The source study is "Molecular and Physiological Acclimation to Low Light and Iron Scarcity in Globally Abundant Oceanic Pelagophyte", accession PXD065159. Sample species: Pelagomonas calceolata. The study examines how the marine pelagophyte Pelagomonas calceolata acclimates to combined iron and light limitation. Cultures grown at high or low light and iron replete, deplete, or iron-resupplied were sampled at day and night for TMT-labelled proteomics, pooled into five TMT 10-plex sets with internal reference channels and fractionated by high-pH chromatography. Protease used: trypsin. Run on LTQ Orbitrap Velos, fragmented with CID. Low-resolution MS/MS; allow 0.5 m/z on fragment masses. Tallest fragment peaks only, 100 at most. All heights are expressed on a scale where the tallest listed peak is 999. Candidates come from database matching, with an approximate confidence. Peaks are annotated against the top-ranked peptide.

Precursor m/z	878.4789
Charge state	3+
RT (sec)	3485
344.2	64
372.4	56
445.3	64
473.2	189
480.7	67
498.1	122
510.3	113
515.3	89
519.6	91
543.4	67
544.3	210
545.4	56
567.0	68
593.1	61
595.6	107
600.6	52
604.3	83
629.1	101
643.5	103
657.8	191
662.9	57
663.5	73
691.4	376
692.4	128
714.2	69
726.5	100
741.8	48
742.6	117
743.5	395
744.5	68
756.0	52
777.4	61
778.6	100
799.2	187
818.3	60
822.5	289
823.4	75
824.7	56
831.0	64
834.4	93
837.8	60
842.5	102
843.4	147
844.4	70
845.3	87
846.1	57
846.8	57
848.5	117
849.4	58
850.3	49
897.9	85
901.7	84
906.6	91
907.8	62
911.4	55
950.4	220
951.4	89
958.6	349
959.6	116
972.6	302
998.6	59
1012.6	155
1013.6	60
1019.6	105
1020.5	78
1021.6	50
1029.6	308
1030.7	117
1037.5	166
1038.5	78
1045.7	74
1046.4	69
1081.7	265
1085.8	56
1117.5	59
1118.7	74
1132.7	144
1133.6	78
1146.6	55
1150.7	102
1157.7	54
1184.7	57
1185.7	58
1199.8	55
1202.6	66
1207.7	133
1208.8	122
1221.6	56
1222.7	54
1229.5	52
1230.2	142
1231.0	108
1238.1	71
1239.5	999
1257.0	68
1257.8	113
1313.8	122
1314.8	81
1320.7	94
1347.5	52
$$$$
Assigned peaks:
- 344.2: b(1)
- 445.3: a(2)
- 473.2: b(2)
- 515.3: y(9)(2+) or y(2)-NH3
- 544.3: b(3)
- 545.4: b(3) iso1
- 600.6: y(11)(2+)
- 629.1: y(12)(2+)
- 691.4: b(4)
- 692.4: b(4) iso1
- 714.2: y(14)(2+)
- 726.5: y(5)-NH3
- 742.6: y(15)(2+)
- 743.5: y(5)
- 744.5: y(5) iso1
- 799.2: y(16)(2+)
- 822.5: b(5)
- 823.4: b(5) iso1
- 842.5: y(17)(2+)
- 901.7: y(7)
- 906.6: y(18)(2+)
- 950.4: b(6)
- 951.4: b(6) iso1
- 958.6: y(8)
- 959.6: y(8) iso1
- 1012.6: y(9)-NH3
- 1013.6: y(9)-NH3 iso1
- 1019.6: b(7)-H2O
- 1029.6: y(9)
- 1030.7: y(9) iso1
- 1037.5: b(7)
- 1038.5: b(7) iso1
- 1045.7: y(20)(2+)
- 1150.7: b(8)
- 1199.8: y(11)
- 1207.7: b(9)
- 1208.8: b(9) iso1
- 1230.2: b(22)(2+)
- 1313.8: y(13)
- 1314.8: y(13) iso1
- 1320.7: b(10)
Best candidate: [TMT6plex]-NEAFMQSLGLGGGLAGGTPGGK[TMT6plex]R, probability 99%
Modifications: a TMT 6/10/11-plex tag on the N-terminus and a TMT 6/10/11-plex tag on K22 | Formula: C108[13C]8H191N31[15N]2O34S | Monoisotopic mass: 2632.4161 Da | Precursor mass error: -0.5 ppm | Explained intensity: 49% | Backbone bonds with an ion: 17 of 22 | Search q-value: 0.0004 | Observed mass: 2632.415 Da | Order taken from the database: G13-L14, G17-T18, P19-K22